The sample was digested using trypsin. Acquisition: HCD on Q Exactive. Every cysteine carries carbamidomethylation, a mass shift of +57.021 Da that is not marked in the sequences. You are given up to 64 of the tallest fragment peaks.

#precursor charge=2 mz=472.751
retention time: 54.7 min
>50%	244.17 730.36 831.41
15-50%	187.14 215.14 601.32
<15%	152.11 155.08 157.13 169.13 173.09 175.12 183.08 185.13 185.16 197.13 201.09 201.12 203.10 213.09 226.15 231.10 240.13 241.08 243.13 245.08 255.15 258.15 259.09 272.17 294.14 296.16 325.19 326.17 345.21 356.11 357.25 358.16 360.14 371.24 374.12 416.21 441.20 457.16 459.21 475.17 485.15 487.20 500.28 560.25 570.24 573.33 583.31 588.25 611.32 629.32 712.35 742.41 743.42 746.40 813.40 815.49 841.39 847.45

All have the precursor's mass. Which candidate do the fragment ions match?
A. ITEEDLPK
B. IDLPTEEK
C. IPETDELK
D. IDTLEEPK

Choose A, ITEEDLPK. Matched ions (b and y): 8 for A, 2 for B, 2 for C and 3 for D.

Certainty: very strong, 99%
Fragment ions: 244.17: y2 +PK, 357.25: y3 +L, 601.32: y5 +ED, 730.36: y6 +E, 831.41: y7 +T, 416.21: y7++, 215.14: b2 +IT, 588.25: b5 +EED, 226.15: y2-H2O, 583.31: y5-H2O, 712.35: y6-H2O, 813.40: y7-H2O, 197.13: b2-H2O, 326.17: b3-H2O, 570.24: b5-H2O, 187.14: a2, 560.25: a5, 203.10: TE-CO internal, 213.09: TE-H2O internal, 231.10: TE internal, 241.08: EE-H2O internal, 245.08: ED internal, 259.09: EE internal, 356.11: EED-H2O internal, 358.16: EDL internal, 360.14: TEE internal, 374.12: EED internal, 475.17: TEED internal, 487.20: EEDL internal